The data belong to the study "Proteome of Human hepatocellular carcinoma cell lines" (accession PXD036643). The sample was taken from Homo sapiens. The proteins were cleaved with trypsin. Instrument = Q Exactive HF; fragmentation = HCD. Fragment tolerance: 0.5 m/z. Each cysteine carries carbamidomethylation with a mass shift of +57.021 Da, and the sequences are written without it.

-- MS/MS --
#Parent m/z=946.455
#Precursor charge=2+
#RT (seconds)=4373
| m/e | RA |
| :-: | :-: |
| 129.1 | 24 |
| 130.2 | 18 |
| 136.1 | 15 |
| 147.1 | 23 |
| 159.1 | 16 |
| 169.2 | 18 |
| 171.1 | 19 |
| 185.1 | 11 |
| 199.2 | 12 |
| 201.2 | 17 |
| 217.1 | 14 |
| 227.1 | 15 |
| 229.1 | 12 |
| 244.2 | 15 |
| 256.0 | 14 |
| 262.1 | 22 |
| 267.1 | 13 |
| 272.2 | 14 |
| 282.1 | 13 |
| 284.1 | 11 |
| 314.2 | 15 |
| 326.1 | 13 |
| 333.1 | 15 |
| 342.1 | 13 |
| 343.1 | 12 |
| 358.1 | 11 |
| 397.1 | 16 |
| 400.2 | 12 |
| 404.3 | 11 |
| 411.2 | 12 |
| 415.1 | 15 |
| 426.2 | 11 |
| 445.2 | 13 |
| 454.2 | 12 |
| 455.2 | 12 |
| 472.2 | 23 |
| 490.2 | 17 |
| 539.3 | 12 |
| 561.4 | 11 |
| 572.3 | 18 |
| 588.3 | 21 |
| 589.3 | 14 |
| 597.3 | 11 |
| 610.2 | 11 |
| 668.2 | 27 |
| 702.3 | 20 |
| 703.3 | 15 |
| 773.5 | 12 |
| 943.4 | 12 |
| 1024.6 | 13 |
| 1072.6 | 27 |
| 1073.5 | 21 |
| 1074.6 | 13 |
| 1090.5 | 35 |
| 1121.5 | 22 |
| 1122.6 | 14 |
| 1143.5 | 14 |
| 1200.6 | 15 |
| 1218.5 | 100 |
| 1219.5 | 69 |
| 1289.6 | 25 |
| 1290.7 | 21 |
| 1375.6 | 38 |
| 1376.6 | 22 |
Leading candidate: ESDTGLAPPALWDLAADK with a sodium ion in place of a proton (+21.982 Da) (unlocalised)
Est. probability: 0.90
Other possibilities: none found
Taxon: Homo sapiens
Precursor neutral mass: 1890.895 Da
Peak assignments: 129.1 y1-H2O | 147.1 y1 | 159.1 imm(W) | 217.1 b2 | 244.2 y2-H2O | 262.1 y2 | 333.1 y3 | 404.3 y4 | 415.1 b4-H2O | 472.2 b5-H2O | 490.2 b5 | 561.4 y10++ | 1121.5 y10 | 1122.6 y10 iso1 | 1200.6 y11-H2O | 1218.5 y11 | 1219.5 y11 iso1 | 1289.6 y12 | 1290.7 y12 iso1 | 1375.6 b13 | 1376.6 b13 iso1